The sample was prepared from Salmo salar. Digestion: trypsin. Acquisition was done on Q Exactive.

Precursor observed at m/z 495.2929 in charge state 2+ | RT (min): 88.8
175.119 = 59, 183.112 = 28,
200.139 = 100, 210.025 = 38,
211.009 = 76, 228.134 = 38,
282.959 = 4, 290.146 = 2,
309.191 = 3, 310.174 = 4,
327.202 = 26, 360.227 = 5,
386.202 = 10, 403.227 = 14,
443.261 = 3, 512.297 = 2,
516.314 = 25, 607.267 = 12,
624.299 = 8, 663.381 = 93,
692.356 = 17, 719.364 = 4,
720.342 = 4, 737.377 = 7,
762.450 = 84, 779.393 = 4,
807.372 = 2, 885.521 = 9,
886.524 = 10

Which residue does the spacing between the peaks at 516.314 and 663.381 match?
The peaks are 147.067 apart, matching phenylalanine (F) with residue mass 147.068.

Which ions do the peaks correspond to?
175.119 → y1
200.139 → a2
228.134 → b2
290.146 → y2
309.191 → b3-H2O
310.174 → b3-NH3
327.202 → b3
360.227 → internal LVF
386.202 → y3-NH3
403.227 → y3
516.314 → y4
663.381 → y5
762.450 → y6

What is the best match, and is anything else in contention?
NLVFIIDR (secure, 99%)

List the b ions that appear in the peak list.
b2 and b3.

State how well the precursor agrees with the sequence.
Error in ppm: +0.7 (calculated m/z 495.2926).

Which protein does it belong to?
Inter-alpha-trypsin inhibitor heavy chain H3 isoform X1 (LOC106565161, A0A1S3L906), residues 271 to 278.

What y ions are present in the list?
y1, y2, y3, y4, y5 and y6.